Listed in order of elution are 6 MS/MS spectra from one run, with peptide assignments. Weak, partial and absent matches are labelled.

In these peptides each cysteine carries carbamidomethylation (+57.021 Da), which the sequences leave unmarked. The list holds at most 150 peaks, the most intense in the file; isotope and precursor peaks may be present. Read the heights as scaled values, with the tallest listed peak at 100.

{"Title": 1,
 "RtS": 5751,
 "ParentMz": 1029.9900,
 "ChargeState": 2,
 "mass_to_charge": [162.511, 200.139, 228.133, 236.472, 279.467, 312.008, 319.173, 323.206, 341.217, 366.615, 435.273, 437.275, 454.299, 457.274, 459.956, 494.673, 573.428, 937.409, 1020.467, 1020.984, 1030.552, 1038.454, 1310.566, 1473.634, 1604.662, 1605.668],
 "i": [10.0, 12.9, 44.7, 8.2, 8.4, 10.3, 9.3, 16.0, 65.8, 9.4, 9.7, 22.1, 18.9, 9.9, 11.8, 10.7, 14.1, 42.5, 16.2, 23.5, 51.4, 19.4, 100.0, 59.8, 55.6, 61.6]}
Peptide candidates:
- QVLIMYGSQTGTAEEMSGR selected as M+1 [90%]
Matched intensity: 79%
Bonds covered: 8 of 18
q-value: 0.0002
Taxon: Caenorhabditis elegans
Peaks accounted for: 1310.566 is y13, 341.217 is b3, 1605.668 is y15 isotope, 1473.634 is y14, 1604.662 is y15, 228.133 is b2, 937.409 is y9, 1020.984 is parent-NH3++, 437.275 is b4-NH3, 1038.454 is y10, 454.299 is b4, 1020.467 is parent-H2O++, 323.206 is b3-H2O, 200.139 is a2, 319.173 is y3

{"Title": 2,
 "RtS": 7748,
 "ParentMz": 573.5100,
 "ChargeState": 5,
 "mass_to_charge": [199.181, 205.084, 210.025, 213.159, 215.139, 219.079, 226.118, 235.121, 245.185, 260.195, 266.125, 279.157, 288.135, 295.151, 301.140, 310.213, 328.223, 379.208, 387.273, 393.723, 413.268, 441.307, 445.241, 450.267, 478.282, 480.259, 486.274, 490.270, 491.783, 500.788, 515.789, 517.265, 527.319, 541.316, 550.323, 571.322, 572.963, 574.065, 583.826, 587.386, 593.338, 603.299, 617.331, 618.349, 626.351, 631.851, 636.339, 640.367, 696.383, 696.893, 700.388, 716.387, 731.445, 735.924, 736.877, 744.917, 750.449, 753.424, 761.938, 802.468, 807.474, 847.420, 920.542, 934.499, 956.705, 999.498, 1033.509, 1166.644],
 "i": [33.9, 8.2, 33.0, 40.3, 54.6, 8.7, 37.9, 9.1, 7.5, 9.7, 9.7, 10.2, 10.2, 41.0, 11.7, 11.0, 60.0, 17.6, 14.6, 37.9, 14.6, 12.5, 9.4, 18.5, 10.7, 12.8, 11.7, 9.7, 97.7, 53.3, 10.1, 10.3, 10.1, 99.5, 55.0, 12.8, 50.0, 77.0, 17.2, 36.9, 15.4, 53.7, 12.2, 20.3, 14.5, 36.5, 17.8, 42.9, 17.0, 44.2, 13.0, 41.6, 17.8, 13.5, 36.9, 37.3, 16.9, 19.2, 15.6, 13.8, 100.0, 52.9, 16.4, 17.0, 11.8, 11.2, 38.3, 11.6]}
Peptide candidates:
- NRPIAPHLTVYQPQLTWMLSGFHR selected as M+1 [80%]
- NRPIAPHLTVYQ[+0.9840]PQLTWMLSGFHR [10%]
Deamidation and a 13C precursor both add about 1 Da.
Taxon: Caenorhabditis elegans
Peaks accounted for for the first candidate: 541.316 is b10-H2O++, 491.783 is b9-H2O++, 550.323 is b10++, 603.299 is y5, 500.788 is b9++, 847.420 is y7, 716.387 is y6, 295.151 is y2-NH3, 1033.509 is y8, 393.723 is b7++, 736.877 is y12++, 631.851 is b11++, 450.267 is b8++, 517.265 is y8++

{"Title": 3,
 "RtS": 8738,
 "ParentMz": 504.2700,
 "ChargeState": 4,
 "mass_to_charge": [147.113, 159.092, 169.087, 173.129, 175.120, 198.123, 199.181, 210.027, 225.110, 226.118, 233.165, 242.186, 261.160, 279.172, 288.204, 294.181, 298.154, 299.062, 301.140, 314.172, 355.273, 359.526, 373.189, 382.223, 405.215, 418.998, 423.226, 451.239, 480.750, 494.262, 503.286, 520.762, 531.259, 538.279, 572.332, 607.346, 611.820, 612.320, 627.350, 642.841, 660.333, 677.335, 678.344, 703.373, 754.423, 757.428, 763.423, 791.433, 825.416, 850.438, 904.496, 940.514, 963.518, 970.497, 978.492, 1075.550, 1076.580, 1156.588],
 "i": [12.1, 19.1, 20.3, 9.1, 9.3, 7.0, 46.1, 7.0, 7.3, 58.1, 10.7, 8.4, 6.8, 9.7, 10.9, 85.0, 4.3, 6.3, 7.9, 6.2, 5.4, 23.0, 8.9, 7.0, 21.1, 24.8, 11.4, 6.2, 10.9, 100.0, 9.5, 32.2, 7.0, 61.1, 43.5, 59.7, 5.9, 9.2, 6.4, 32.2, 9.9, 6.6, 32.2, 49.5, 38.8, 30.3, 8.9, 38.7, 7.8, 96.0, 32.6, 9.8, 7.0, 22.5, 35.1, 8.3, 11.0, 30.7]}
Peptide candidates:
- LSDKFSLFPQFMFHLR selected as M+1 [99%]
Matched intensity: 33%
Bonds covered: 9 of 15
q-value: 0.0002
Taxon: Caenorhabditis elegans
Peaks accounted for: 850.438 is y6, 538.279 is y8++, 703.373 is y5, 572.332 is y4, 791.433 is b7, 978.492 is y7, 678.344 is b6, 288.204 is y2, 660.333 is b6-H2O, 175.120 is y1, 612.320 is y9++ isotope, 173.129 is a2, 373.189 is internal-FPQ, 1075.550 is y8, 611.820 is y9++

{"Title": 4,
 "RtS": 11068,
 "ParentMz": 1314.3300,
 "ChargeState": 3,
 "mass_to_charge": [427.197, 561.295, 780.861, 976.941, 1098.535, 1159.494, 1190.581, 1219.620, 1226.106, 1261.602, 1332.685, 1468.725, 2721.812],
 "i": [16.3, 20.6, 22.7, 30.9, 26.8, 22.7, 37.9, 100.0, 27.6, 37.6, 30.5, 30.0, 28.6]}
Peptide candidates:
- RQDWEAAIQYPEN[+0.9840]DHVLSLIASALGGVGTAESITTAR [45%]
- RQDWEAAIQYPENDHVLSLIASALGGVGTAESITTAR selected as M+1 [15%]
- something else [40%]
Deamidation and a 13C precursor both add about 1 Da.
Peaks accounted for for the first candidate: 1219.620 is y13, 1190.581 is b20++, 1261.602 is b10, 1226.106 is b21++, 1098.535 is b9

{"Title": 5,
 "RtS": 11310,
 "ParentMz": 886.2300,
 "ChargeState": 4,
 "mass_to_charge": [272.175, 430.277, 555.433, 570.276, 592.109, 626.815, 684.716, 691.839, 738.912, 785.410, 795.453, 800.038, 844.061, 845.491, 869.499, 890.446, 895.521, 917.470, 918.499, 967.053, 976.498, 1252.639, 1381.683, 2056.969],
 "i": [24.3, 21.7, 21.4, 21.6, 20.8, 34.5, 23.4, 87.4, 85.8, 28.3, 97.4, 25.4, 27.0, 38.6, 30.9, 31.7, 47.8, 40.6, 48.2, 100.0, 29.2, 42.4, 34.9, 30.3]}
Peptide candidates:
- AYKDLHFTYLEINPFVLLNNQIHVLDLAAR selected as M+1 [70%]
- AYKDLHFTYLEIN[+0.9840]PFVLLNNQIHVLDLAAR [20%]
Deamidation and a 13C precursor both add about 1 Da.
Taxon: Caenorhabditis elegans
Peaks accounted for for the first candidate: 967.053 is y17++, 795.453 is y14++, 738.912 is y13++, 1252.639 is b10, 1381.683 is b11, 626.815 is b10++, 976.498 is b8, 430.277 is y4, 570.276 is b9++

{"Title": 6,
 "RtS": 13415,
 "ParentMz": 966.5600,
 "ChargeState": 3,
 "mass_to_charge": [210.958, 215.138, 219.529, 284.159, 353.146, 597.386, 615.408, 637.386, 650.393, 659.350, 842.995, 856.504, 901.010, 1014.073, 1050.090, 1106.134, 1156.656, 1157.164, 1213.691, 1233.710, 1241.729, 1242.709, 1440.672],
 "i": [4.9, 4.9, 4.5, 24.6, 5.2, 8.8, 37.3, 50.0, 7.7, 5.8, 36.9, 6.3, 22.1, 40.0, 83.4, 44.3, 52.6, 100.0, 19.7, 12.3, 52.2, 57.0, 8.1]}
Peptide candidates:
- LSTLGLTLANIDLVNEAGILVGQFLRR selected as M+1 [60%]
- something else [40%]
Peaks accounted for: 1157.164 is y21++ isotope, 1156.656 is y21++, 1106.134 is y20++, 1014.073 is y18++, 842.995 is y15++, 284.159 is b3-H2O

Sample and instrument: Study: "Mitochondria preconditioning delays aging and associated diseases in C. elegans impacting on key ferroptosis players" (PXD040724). organism=Caenorhabditis elegans. About 4000 worms per sample lysed with a TissueLyser II, in-solution tryptic digestion, micro-SPE clean-up, LC-MS/MS on a Q Exactive. Sample details: material: whole worms; extract: tryptic digest of worm lysate. Peptides were generated by digestion with trypsin. Note that the instrument was Q Exactive.